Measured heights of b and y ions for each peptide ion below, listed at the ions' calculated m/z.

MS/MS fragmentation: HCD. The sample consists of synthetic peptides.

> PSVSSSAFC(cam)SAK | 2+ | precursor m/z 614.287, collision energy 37
147.113 32 y(1)
185.092 100 b(2)
218.150 13 y(2)
284.160 13 b(3)
305.182 22 y(3)
371.193 9 b(4)
465.213 53 y(4)
612.281 33 y(5)
616.294 3 b(7)
683.318 20 y(6)
770.350 22 y(7)
857.382 27 y(8)
944.414 72 y(9)
1043.483 22 y(10)
1130.515 35 y(11)

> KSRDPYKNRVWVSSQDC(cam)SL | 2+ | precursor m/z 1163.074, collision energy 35
372.235 8 b(3)
379.165 2 y(3)
487.262 100 b(4)
765.420 3 b(12)^2
796.314 2 y(7)
852.452 2 b(14)^2
875.473 3 b(7)
916.482 4 b(15)^2
973.995 63 b(16)^2
1055.510 2 y(17)^2
1097.526 4 b(18)^2
1099.026 3 y(18)^2

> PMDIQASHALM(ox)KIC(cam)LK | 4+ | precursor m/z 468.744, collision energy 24
147.113 15 y(1)
229.101 19 b(2)
260.197 4 y(2)
267.159 11 y(4)^2
344.127 18 b(3)
377.212 17 y(9)^3
404.725 4 y(6)^2
406.223 7 y(10)^3
420.228 21 y(3)
429.902 9 y(11)^3
440.703 13 b(8)^2
447.221 10 b(12)^3
457.212 17 b(4)
461.267 10 y(7)^2
472.588 11 y(12)^3
476.221 12 b(9)^2
484.916 11 b(13)^3
496.785 26 y(8)^2
510.283 23 y(13)^3
532.763 12 b(10)^2
533.312 29 y(4)
538.260 5 b(14)^3
548.625 100 y(14)^3
565.315 50 y(9)^2
575.954 19 b(15)^3
585.270 14 b(5)
592.305 96 y(15)^3
606.281 11 b(11)^2
608.831 40 y(10)^2
644.349 79 y(11)^2
656.307 8 b(6)
661.407 7 y(5)
670.328 9 b(12)^2
708.379 35 y(12)^2
743.339 4 b(7)
764.921 12 y(13)^2
822.434 16 y(14)^2
921.526 2 y(7)

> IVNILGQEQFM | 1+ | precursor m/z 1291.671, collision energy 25
327.203 46 b(3)
425.185 15 y(3)
440.287 92 b(4)
553.371 48 b(5)
554.228 11 y(4)
610.392 22 b(6)
682.286 17 y(5)
738.451 73 b(7)
739.308 48 y(6)
852.392 63 y(7)
867.493 100 b(8)
965.476 18 y(8)
995.552 76 b(9)
1142.620 96 b(10)

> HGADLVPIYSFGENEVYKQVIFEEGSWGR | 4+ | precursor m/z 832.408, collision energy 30
175.119 5 y(1)
195.088 3 b(2)
232.140 6 y(2)
266.125 2 b(3)
297.156 3 b(6)^2
345.682 13 b(7)^2
381.152 7 b(4)
402.224 2 b(8)^2
418.220 5 y(3)
483.756 3 b(9)^2
494.236 20 b(5)
505.252 6 y(4)
527.272 1 b(10)^2
562.273 26 y(5)
590.293 1 y(10)^2
593.304 100 b(6)
629.317 2 b(12)^2
690.357 2 b(7)
691.316 19 y(6)
718.370 3 y(12)^2
799.902 1 y(13)^2
803.441 23 b(8)
815.381 4 b(15)^2
820.358 19 y(7)
849.436 2 y(14)^2
864.915 1 b(16)^2
913.957 2 y(15)^2
966.504 6 b(9)
967.427 35 y(8)
970.471 1 b(26)^3
970.979 1 y(16)^2
1053.536 5 b(10)
1064.011 8 y(18)^2
1074.523 4 b(19)^2
1080.511 19 y(9)
1124.058 2 b(20)^2
1137.545 4 y(19)^2
1179.579 5 y(10)
1180.600 5 b(21)^2
1181.061 5 y(20)^2
1200.605 2 b(11)
1262.593 8 y(21)^2
1307.638 7 y(11)
1367.661 1 y(23)^2
1435.733 3 y(12)
1598.796 3 y(13)
1697.865 1 y(14)
1728.823 1 b(16)

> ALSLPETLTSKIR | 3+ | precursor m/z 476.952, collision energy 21
175.119 1 y(1)
185.128 16 b(2)
272.160 4 b(3)
288.203 1 y(2)
302.692 1 y(5)^2
385.245 1 b(4)
409.758 1 y(7)^2
416.298 1 y(3)
474.280 1 y(8)^2
503.330 1 y(4)
522.806 70 y(9)^2
571.327 1 b(11)^2
579.348 9 y(10)^2
604.378 1 y(5)
622.864 100 y(11)^2
679.406 2 y(12)^2
717.462 1 y(6)
818.509 1 y(7)
947.552 1 y(8)
1044.605 2 y(9)

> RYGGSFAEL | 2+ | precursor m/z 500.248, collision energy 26
132.102 43 y(1)
261.145 9 y(2)
320.172 1 b(2)
332.182 2 y(3)
334.661 4 b(6)^2
370.180 15 b(7)^2
377.193 1 b(3)
434.215 1 b(4)
434.701 5 b(8)^2
479.250 1 y(4)
521.247 10 b(5)
668.315 63 b(6)
739.352 100 b(7)
868.395 97 b(8)

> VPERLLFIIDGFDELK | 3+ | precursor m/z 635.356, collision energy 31
147.113 9 y(1)
197.128 3 b(2)
260.197 17 y(2)
298.182 1 b(5)^2
326.171 1 b(3)
354.724 8 b(6)^2
389.239 11 y(3)
412.195 1 y(7)^2
428.258 18 b(7)^2
468.737 3 y(8)^2
482.272 4 b(4)
484.800 7 b(8)^2
504.266 13 y(4)
525.279 1 y(9)^2
541.342 1 b(9)^2
595.356 6 b(5)
598.856 1 b(10)^2
651.335 7 y(5)
789.948 1 y(13)^2
823.383 100 y(7)
854.469 6 y(14)^2
855.509 81 b(7)
902.996 33 y(15)^2
936.467 52 y(8)
968.593 49 b(8)
1049.551 8 y(9)
1081.677 2 b(9)
1196.620 3 y(10)